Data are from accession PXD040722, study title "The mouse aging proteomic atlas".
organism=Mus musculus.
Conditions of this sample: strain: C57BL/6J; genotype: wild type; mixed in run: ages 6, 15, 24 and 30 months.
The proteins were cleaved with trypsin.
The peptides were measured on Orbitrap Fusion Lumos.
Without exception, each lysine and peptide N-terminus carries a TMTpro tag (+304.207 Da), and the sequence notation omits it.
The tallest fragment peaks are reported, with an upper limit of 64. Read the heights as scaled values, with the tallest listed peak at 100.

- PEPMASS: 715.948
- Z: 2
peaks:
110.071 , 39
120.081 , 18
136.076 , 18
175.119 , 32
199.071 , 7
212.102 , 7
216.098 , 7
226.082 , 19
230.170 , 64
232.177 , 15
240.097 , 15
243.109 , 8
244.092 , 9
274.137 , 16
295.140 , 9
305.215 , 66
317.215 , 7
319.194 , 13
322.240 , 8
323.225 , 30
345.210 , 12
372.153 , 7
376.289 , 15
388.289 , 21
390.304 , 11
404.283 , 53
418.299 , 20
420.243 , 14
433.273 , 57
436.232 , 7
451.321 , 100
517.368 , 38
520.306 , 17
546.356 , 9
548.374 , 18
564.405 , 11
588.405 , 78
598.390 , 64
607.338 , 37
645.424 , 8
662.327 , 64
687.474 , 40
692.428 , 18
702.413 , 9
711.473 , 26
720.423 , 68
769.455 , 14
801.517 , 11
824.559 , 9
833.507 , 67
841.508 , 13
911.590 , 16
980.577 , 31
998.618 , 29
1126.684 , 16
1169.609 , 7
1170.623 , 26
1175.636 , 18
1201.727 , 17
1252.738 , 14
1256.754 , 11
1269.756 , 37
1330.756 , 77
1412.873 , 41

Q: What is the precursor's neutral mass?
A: First m/z − 1.00728, then × 2: 1429.881 Da.

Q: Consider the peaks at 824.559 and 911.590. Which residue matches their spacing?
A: That is a gap of 87.031, so it matches serine (S) (residue mass 87.032).

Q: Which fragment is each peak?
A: 120.081 imm. F, 305.215 intact tag, 433.273 b1, 451.321 y1, 520.306 b2, 598.390 y2, 607.338 b3, 692.428 a4, 702.413 b4-H2O, 711.473 y3, 720.423 b4, 824.559 y4, 833.507 b5, 911.590 y5, 980.577 b6, 998.618 y6

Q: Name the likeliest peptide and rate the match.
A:
  QSSLLFK [99%]

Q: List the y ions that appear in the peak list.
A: y1, y2, y3, y4, y5 and y6.

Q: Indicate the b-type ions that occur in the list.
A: b1, b2, b3, b4, b5 and b6.

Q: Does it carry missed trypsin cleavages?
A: No missed cleavages.